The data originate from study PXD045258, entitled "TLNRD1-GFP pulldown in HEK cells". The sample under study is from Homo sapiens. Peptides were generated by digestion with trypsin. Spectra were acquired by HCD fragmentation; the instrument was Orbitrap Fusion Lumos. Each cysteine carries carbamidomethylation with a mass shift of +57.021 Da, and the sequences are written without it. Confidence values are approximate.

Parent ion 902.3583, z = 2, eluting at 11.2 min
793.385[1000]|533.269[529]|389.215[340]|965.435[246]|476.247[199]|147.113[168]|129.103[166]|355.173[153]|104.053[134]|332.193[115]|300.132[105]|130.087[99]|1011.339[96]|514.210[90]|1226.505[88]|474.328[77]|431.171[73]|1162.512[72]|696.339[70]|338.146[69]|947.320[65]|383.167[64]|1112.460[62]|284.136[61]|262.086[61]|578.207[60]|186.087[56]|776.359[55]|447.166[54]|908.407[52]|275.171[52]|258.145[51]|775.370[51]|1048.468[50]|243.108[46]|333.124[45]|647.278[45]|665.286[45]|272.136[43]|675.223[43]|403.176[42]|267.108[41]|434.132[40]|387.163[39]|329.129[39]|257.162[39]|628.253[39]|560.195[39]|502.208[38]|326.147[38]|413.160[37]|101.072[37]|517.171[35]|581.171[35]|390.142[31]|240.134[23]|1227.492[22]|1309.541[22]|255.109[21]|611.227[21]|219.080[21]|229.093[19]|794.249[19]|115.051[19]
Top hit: MGGGGAM(+15.99)NM(+15.99)GDPYGSGGQK [60%]; alternatively M(+15.99)GGGGAMNM(+15.99)GDPYGSGGQK [40%]
From protein: Splicing factor, proline- and glutamine-rich (SFPQ, P23246); Position in protein: 612-630; Measured neutral mass: 1802.702 Da
Annotation, assuming the first:
101.072  immonium Q
104.053  immonium M
115.051  int(GG)
129.103  y1-H2O
130.087  y1-NH3
147.113  y1
186.087  int(GQ)
219.080  int(AM(+15.99))
229.093  int(GGGG)
243.108  int(GGQ)
257.162  y2-H2O
258.145  y2-NH3
262.086  int(M(+15.99)N)
275.171  y2
332.193  y3
333.124  int(AM(+15.99)N)
389.215  y4
390.142  int(GAM(+15.99)N)
403.176  a6
413.160  b6-H2O
431.171  b6
434.132  int(NM(+15.99)GD)
476.247  y5
514.210  b7-CH4SO
533.269  y6
560.195  b7-H2O
578.207  b7
628.253  b8-CH4SO
675.223  b8-NH3
696.339  y7
775.370  y8-H2O
776.359  y8-NH3
793.385  y8
908.407  y9
965.435  y10
1011.339  b11
1048.468  y11-CH4SO
1112.460  y11
1162.512  y12-CH4SO
1226.505  y12